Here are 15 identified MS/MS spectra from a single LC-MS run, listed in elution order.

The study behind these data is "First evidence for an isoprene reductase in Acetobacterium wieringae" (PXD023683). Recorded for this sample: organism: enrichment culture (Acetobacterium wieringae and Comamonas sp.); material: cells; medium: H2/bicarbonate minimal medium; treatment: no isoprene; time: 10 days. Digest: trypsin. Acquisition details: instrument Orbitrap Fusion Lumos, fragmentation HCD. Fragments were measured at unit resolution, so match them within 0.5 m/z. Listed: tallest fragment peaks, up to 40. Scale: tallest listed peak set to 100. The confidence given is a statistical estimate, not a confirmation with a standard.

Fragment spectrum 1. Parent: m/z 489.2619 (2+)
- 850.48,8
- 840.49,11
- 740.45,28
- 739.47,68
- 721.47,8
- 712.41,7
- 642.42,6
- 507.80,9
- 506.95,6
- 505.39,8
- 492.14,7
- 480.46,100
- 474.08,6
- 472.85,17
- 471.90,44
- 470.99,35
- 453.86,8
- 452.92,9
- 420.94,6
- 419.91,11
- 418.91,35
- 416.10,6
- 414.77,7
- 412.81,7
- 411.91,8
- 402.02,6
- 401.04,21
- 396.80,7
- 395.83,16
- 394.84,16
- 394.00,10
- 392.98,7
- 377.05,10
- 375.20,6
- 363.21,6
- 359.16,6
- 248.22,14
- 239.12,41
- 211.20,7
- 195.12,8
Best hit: HTPHKETK, almost certain, 99%
Modified residues: none
Calculated monoisotopic mass: 976.5090 Da
Share of listed intensity explained: 48%
Measured neutral mass: 976.509 Da
Peak annotations:
a2: 211.20
b2: 239.12
y2: 248.22
y3-H2O: 359.16
y3: 377.05
precursor-H2O^2: 480.46
y4: 505.39
y5: 642.42
b6-H2O: 712.41
y6-H2O: 721.47
y6: 739.47
y6 iso1: 740.45
y7: 840.49

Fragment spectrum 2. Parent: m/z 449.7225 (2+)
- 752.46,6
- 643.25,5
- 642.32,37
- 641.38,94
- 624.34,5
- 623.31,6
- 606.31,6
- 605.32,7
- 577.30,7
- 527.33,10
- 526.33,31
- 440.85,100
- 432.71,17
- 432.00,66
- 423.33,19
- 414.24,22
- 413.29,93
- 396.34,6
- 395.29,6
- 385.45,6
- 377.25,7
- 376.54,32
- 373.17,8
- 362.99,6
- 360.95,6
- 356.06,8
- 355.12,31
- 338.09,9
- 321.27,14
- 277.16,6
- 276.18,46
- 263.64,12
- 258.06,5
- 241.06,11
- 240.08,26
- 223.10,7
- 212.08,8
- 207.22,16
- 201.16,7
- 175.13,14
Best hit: EQDIHTR, almost certain, 99%
Modified residues: none
Calculated monoisotopic mass: 897.4304 Da
Share of listed intensity explained: 69%
Measured neutral mass: 897.430 Da
Peak annotations:
y1: 175.13
b2-H2O: 240.08
b2: 258.06
y4^2: 263.64
y2: 276.18
y5^2: 321.27
b3-H2O: 355.12
b3: 373.17
y6^2: 385.45
y3-H2O: 395.29
y3: 413.29
y3 iso1: 414.24
precursor-H2O^2: 440.85
y4: 526.33
y4 iso1: 527.33
b5-H2O: 605.32
y5: 641.38
y5 iso1: 642.32
y6-NH3: 752.46

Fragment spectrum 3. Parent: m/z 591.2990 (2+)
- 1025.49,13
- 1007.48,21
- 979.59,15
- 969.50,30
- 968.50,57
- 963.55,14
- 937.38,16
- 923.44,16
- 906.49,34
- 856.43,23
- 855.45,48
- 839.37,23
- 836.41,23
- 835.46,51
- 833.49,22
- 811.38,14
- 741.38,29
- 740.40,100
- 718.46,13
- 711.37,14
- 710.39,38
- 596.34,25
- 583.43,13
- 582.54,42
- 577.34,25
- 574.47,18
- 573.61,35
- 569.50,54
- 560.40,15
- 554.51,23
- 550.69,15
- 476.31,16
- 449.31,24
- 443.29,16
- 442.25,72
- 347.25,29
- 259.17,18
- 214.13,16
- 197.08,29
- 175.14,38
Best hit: GRLDYTEATR, almost certain, 99%
Modified residues: none
Calculated monoisotopic mass: 1180.5836 Da
Share of listed intensity explained: 64%
Measured neutral mass: 1180.583 Da
Peak annotations:
y1: 175.14
b2-NH3: 197.08
b2: 214.13
y2-NH3: 259.17
y3: 347.25
b4: 442.25
b4 iso1: 443.29
y4: 476.31
y5-NH3: 560.40
y5: 577.34
precursor-H2O^2: 582.54
y6: 740.40
y6 iso1: 741.38
b7: 835.46
b7 iso1: 836.41
y7: 855.45
y7 iso1: 856.43
b8: 906.49
y8: 968.50
y8 iso1: 969.50
b9: 1007.48

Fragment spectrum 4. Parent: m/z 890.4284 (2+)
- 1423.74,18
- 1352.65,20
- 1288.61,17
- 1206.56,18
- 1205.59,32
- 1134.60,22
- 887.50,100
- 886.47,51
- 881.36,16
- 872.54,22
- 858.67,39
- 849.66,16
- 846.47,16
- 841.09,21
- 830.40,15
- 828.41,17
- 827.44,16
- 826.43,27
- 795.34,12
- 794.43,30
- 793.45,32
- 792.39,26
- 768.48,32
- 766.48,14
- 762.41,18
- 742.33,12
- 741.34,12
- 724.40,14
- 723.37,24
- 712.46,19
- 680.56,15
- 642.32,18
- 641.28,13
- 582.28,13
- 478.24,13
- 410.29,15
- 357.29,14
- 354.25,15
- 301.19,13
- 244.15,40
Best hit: ENIAM[+15.9949]AETTKAEEAQK, highly likely, 90%
Modified residues: oxidation on M5
Calculated monoisotopic mass: 1778.8356 Da
Share of listed intensity explained: 43%
Measured neutral mass: 1778.842 Da
Peak annotations:
b2: 244.15
b3: 357.29
b4-H2O: 410.29
y13^2: 712.46
precursor-H2O^2: 881.36
y8-H2O: 886.47
y8-NH3: 887.50
y10: 1134.60
y11: 1205.59
y11 iso1: 1206.56
b12-NH3: 1288.61
y12: 1352.65
y13: 1423.74

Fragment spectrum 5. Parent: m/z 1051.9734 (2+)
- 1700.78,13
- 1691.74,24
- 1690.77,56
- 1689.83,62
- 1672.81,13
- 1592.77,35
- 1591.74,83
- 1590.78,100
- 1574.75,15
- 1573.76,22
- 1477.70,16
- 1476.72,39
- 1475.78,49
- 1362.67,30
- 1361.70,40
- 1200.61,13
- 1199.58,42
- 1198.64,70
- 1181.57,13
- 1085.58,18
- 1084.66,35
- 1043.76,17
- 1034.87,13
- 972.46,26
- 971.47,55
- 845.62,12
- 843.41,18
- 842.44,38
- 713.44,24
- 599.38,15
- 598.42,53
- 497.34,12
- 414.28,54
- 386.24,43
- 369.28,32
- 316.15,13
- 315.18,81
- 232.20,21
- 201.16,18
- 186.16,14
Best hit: AENVVDNYNLEEDTQHGR, almost certain, 99%
Modified residues: none
Calculated monoisotopic mass: 2101.9301 Da
Share of listed intensity explained: 88%
Measured neutral mass: 2101.932 Da
Peak annotations:
b2: 201.16
y2: 232.20
b3: 315.18
y3: 369.28
a4: 386.24
b4: 414.28
y4: 497.34
y5: 598.42
y5 iso1: 599.38
y6: 713.44
y7: 842.44
y7 iso1: 843.41
y14^2: 845.62
y8: 971.47
y8 iso1: 972.46
y9: 1084.66
y9 iso1: 1085.58
y10-NH3: 1181.57
y10: 1198.64
y10 iso1: 1199.58
y11: 1361.70
y11 iso1: 1362.67
y12: 1475.78
y12 iso1: 1476.72
y13-NH3: 1573.76
y13-NH3 iso1: 1574.75
y13: 1590.78
y13 iso1: 1591.74
y14-NH3: 1672.81
y14: 1689.83
y14 iso1: 1690.77

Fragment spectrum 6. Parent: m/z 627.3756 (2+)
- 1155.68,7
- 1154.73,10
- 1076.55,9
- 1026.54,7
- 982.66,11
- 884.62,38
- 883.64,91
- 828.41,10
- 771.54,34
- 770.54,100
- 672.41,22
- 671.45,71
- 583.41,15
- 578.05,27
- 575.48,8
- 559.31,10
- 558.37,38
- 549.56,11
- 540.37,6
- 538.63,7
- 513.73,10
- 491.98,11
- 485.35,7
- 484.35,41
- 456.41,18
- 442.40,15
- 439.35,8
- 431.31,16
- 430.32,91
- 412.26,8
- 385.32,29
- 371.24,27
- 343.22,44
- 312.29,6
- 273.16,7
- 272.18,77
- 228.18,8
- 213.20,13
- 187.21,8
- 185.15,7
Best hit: VGDVLVIKPGEK, almost certain, 99%
Modified residues: none
Calculated monoisotopic mass: 1252.7391 Da
Share of listed intensity explained: 86%
Measured neutral mass: 1252.737 Da
Peak annotations:
b3: 272.18
a4: 343.22
b4: 371.24
y4-H2O: 412.26
y4: 430.32
y4 iso1: 431.31
y8^2: 442.40
a5: 456.41
b5: 484.35
b5 iso1: 485.35
y9^2: 491.98
y5-H2O: 540.37
y10^2: 549.56
y5: 558.37
y5 iso1: 559.31
y11^2: 578.05
b6: 583.41
y6: 671.45
y6 iso1: 672.41
y7: 770.54
y7 iso1: 771.54
y8: 883.64
y8 iso1: 884.62
y9: 982.66
y11: 1154.73
y11 iso1: 1155.68

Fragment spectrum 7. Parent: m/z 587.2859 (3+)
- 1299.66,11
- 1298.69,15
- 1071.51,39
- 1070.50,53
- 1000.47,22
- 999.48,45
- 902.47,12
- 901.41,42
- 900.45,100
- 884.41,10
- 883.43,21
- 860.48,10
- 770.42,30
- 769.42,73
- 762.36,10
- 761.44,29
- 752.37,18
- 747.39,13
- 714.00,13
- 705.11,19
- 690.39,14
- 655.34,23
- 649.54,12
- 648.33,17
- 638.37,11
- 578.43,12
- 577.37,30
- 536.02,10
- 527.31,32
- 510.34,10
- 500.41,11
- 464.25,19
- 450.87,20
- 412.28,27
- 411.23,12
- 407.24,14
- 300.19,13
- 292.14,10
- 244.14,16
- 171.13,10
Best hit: LGYQDIAVMNQDGHAK, almost certain, 99%
Modified residues: none
Calculated monoisotopic mass: 1758.8359 Da
Share of listed intensity explained: 85%
Measured neutral mass: 1758.836 Da
Peak annotations:
b2: 171.13
y4: 412.28
y8^2: 450.87
y9^2: 500.41
y5-NH3: 510.34
y5: 527.31
y10^2: 536.02
b5: 577.37
b5 iso1: 578.43
y6-NH3: 638.37
y6: 655.34
b6: 690.39
y13-H2O^2: 705.11
y13^2: 714.00
y7-NH3: 752.37
b7: 761.44
b7 iso1: 762.36
y7: 769.42
y7 iso1: 770.42
b8: 860.48
y8-NH3: 883.43
y8-NH3 iso1: 884.41
y8: 900.45
y8 iso1: 901.41
y9: 999.48
y9 iso1: 1000.47
y10: 1070.50
y10 iso1: 1071.51
y12: 1298.69
y12 iso1: 1299.66

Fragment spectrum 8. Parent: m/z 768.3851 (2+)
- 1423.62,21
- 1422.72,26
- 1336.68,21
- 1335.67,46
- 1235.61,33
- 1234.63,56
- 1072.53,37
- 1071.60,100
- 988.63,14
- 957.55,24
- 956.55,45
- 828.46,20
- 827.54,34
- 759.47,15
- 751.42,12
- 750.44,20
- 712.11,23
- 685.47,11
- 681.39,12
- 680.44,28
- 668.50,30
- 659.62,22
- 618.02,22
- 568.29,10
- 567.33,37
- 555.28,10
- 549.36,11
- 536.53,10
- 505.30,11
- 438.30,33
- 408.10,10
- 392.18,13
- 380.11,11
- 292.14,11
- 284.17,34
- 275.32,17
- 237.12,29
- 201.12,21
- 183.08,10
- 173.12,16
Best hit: LSTYDEFIEYKK, almost certain, 99%
Modified residues: none
Calculated monoisotopic mass: 1534.7555 Da
Share of listed intensity explained: 82%
Measured neutral mass: 1534.756 Da
Peak annotations:
a2: 173.12
b2-H2O: 183.08
b2: 201.12
y2: 275.32
b3-H2O: 284.17
y3: 438.30
y8^2: 536.53
y4-H2O: 549.36
y4: 567.33
y4 iso1: 568.29
y9^2: 618.02
y10^2: 668.50
y5: 680.44
y5 iso1: 681.39
y11^2: 712.11
precursor-H2O^2: 759.47
y6: 827.54
y6 iso1: 828.46
y7: 956.55
y7 iso1: 957.55
y8: 1071.60
y8 iso1: 1072.53
y9: 1234.63
y9 iso1: 1235.61
y10: 1335.67
y10 iso1: 1336.68
y11: 1422.72
y11 iso1: 1423.62

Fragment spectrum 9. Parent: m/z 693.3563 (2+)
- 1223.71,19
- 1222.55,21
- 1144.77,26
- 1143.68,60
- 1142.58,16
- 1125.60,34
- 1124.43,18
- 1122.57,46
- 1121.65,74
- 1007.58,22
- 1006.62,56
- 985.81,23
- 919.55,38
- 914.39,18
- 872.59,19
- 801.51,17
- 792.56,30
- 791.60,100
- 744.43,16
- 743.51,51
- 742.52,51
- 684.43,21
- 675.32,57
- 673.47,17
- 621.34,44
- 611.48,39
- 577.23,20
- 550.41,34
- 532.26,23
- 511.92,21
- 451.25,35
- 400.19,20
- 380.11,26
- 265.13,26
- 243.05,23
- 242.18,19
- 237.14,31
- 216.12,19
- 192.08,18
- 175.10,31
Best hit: YTDSQVAAVYLR, almost certain, 99%
Modified residues: none
Calculated monoisotopic mass: 1384.6987 Da
Share of listed intensity explained: 54%
Measured neutral mass: 1384.698 Da
Peak annotations:
y1: 175.10
a2: 237.14
b2: 265.13
b3: 380.11
y3: 451.25
y4-H2O: 532.26
y4: 550.41
b5-H2O: 577.23
y5: 621.34
precursor-H2O^2: 684.43
y7: 791.60
y7 iso1: 792.56
y8: 919.55
y9: 1006.62
y9 iso1: 1007.58
y10: 1121.65
y10 iso1: 1122.57
y11: 1222.55
y11 iso1: 1223.71

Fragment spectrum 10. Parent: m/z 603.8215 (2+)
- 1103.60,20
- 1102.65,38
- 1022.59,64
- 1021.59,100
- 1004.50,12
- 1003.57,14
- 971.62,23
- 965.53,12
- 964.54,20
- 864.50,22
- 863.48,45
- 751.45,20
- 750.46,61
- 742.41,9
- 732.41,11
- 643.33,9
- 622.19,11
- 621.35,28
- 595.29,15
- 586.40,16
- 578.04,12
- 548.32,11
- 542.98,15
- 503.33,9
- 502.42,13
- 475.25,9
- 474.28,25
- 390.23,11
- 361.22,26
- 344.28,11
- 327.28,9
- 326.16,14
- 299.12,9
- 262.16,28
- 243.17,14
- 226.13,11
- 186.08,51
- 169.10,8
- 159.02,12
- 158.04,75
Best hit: NAGTIEFLVDK, almost certain, 99%
Modified residues: none
Calculated monoisotopic mass: 1205.6292 Da
Share of listed intensity explained: 77%
Measured neutral mass: 1205.628 Da
Peak annotations:
a2: 158.04
b2-NH3: 169.10
b2: 186.08
b3-NH3: 226.13
b3: 243.17
y2: 262.16
b4-H2O: 326.16
b4 or y3-NH3: 344.28
y3: 361.22
y4: 474.28
y4 iso1: 475.25
y9-H2O^2: 502.42
b6: 586.40
y5: 621.35
y5 iso1: 622.19
y6-H2O: 732.41
y6: 750.46
y6 iso1: 751.45
y7: 863.48
y7 iso1: 864.50
y8: 964.54
y8 iso1: 965.53
y9-H2O: 1003.57
y9: 1021.59
y9 iso1: 1022.59

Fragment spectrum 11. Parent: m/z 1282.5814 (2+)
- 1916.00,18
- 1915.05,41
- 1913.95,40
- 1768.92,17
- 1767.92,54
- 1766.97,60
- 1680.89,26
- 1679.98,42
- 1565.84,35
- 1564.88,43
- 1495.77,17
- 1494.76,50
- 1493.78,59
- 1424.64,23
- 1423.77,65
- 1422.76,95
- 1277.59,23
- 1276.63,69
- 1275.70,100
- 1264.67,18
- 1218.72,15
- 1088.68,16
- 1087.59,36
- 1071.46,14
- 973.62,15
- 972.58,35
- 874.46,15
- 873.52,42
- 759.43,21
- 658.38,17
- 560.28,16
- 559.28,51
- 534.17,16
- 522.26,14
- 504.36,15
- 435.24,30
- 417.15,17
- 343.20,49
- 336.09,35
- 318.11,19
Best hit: STM[+15.9949]VSEFSDAAFGMDVNTVSEPVK, almost certain, 99%
Modified residues: oxidation on M3
Calculated monoisotopic mass: 2563.1458 Da
Share of listed intensity explained: 91%
Measured neutral mass: 2563.148 Da
Peak annotations:
b3-H2O: 318.11
b3: 336.09
y3: 343.20
b4-H2O: 417.15
b4: 435.24
b5-H2O: 504.36
b5: 522.26
y5: 559.28
y5 iso1: 560.28
y6: 658.38
y7: 759.43
y8: 873.52
y8 iso1: 874.46
y9: 972.58
y9 iso1: 973.62
b10: 1071.46
y10: 1087.59
y10 iso1: 1088.68
y11: 1218.72
y12: 1275.70
y12 iso1: 1276.63
y13: 1422.76
y13 iso1: 1423.77
y14: 1493.78
y14 iso1: 1494.76
y15: 1564.88
y15 iso1: 1565.84
y16: 1679.98
y16 iso1: 1680.89
y17: 1766.97
y17 iso1: 1767.92
y18: 1913.95
y18 iso1: 1915.05

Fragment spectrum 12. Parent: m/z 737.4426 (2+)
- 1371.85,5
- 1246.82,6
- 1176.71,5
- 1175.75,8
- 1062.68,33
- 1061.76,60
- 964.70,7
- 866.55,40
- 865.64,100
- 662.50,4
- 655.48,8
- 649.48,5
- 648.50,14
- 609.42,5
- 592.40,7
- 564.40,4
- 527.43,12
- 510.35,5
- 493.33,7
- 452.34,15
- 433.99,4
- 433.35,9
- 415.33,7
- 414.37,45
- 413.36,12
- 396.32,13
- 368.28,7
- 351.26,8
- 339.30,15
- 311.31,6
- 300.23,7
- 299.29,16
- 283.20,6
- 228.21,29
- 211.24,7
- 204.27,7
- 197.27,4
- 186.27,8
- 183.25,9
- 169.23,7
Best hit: LNANPVPIQLPIGK, almost certain, 99%
Modified residues: none
Calculated monoisotopic mass: 1472.8715 Da
Share of listed intensity explained: 79%
Measured neutral mass: 1472.871 Da
Peak annotations:
y2-H2O: 186.27
y2: 204.27
b2-NH3: 211.24
b2: 228.21
b3: 299.29
y4-H2O or b4-NH3: 396.32
b4: 413.36
y4: 414.37
y4 iso1: 415.33
y8^2: 433.35
b5-NH3: 493.33
b5: 510.35
y5: 527.43
b6-NH3: 592.40
b6: 609.42
y6: 655.48
y8: 865.64
y8 iso1: 866.55
y9: 964.70
y10: 1061.76
y10 iso1: 1062.68
y11: 1175.75
y11 iso1: 1176.71
y12: 1246.82

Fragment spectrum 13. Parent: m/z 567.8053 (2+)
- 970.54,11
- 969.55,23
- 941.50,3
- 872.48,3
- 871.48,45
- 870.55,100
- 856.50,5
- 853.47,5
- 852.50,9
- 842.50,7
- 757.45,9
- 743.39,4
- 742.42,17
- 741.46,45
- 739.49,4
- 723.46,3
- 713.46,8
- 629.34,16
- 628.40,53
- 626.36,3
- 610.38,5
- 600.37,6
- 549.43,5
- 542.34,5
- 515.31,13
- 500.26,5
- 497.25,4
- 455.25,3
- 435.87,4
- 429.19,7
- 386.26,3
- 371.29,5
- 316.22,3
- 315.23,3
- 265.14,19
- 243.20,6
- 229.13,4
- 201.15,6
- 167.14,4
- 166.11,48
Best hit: KADAELIEVF, almost certain, 99%
Modified residues: none
Calculated monoisotopic mass: 1133.5968 Da
Share of listed intensity explained: 83%
Measured neutral mass: 1133.596 Da
Peak annotations:
y1: 166.11
y2: 265.14
b3: 315.23
b4: 386.26
b5-H2O: 497.25
b5: 515.31
a6: 600.37
b6-H2O: 610.38
b6: 628.40
b6 iso1: 629.34
a7: 713.46
b7-H2O: 723.46
b7: 741.46
b7 iso1: 742.42
a8: 842.50
b8-H2O: 852.50
b8: 870.55
b8 iso1: 871.48
b9: 969.55
b9 iso1: 970.54

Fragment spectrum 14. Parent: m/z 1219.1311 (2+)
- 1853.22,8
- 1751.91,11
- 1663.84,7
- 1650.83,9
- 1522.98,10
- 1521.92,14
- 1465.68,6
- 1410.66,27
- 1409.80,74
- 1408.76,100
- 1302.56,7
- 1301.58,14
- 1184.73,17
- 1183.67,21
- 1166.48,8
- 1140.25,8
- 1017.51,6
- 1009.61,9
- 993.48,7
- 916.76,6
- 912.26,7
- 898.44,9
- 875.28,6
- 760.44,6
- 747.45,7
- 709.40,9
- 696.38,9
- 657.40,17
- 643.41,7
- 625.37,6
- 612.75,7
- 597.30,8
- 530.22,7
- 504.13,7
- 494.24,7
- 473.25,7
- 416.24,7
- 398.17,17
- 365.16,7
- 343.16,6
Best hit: ASVEPTTTELPQPNTVDAILNAR, highly likely, 90%
Modified residues: none
Calculated monoisotopic mass: 2436.2496 Da
Share of listed intensity explained: 58%
Measured neutral mass: 2436.248 Da
Peak annotations:
y3-NH3: 343.16
y4: 473.25
y6: 657.40
b9-H2O: 898.44
y21^2: 1140.25
y11: 1183.67
y11 iso1: 1184.73
y13: 1408.76
y13 iso1: 1409.80
b14: 1465.68
y14: 1521.92
y14 iso1: 1522.98
y15: 1650.83
y16: 1751.91

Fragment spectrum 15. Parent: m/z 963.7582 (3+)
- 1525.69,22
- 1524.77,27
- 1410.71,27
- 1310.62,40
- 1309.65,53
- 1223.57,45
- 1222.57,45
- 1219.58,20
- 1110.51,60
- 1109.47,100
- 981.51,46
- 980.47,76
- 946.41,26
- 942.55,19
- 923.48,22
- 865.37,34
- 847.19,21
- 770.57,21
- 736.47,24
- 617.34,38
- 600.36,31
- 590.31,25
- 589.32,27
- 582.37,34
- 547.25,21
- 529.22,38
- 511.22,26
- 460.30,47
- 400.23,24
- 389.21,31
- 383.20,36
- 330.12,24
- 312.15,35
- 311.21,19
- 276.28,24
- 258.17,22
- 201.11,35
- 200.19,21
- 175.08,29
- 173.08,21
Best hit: EAEAQAFTEMAGENTSLEDEFEALEK, almost certain, 99%
Modified residues: none
Calculated monoisotopic mass: 2888.2546 Da
Share of listed intensity explained: 75%
Measured neutral mass: 2888.253 Da
Peak annotations:
a2: 173.08
b2: 201.11
y2-H2O: 258.17
y2: 276.28
b3-H2O: 312.15
b3: 330.12
b4-H2O: 383.20
y3: 389.21
y4: 460.30
b5-H2O: 511.22
b5: 529.22
y5: 589.32
b6: 600.36
y6: 736.47
y7: 865.37
b18-H2O^2: 946.41
y8: 980.47
y8 iso1: 981.51
y9: 1109.47
y9 iso1: 1110.51
b12-NH3: 1219.58
y10: 1222.57
y11: 1309.65
y11 iso1: 1310.62
y12: 1410.71
y13: 1524.77
y13 iso1: 1525.69